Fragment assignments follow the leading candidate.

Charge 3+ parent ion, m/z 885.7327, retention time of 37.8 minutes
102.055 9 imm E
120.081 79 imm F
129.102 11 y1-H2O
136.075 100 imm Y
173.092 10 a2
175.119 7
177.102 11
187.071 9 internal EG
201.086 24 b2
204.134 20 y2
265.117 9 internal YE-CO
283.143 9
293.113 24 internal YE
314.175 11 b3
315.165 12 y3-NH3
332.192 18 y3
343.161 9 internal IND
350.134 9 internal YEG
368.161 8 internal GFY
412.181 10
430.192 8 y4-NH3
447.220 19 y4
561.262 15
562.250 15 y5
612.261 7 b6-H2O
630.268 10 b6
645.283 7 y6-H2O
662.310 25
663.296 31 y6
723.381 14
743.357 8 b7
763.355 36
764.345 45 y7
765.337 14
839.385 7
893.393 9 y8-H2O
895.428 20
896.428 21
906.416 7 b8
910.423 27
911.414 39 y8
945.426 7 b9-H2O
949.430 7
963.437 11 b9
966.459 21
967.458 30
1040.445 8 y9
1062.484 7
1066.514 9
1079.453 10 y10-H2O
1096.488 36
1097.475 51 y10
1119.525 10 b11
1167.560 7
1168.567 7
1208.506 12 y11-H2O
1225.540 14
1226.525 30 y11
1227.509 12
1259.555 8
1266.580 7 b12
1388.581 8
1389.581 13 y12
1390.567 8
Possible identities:
* AEINDSLYGVGFYEGEFTTN[+0.9840]DQGK [highly likely, 85%]
* other [less likely, 15%]
Formula: C117H167N27O44; Monoisotopic mass: 2654.1660 Da; Mass error: +3.9 ppm; Share of listed intensity explained: 65%; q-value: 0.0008; From protein: Outer membrane protein U (ompU, P0C6Q6); Residues whose order the peaks leave open: A1-E2, N4-S6, V10-G11, G23-K24

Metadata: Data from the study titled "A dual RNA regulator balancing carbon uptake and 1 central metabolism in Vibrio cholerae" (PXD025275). Material from Vibrio cholerae O1 biovar El Tor str. N16961 was analysed. The sample: material: cell lysate immunoprecipitate; genotype: wild type with empty vector control; treatment: anti-FLAG pull-down; medium: LB; time: mid-log phase. The protease used was trypsin. Acquisition details: instrument Q Exactive Plus, fragmentation HCD.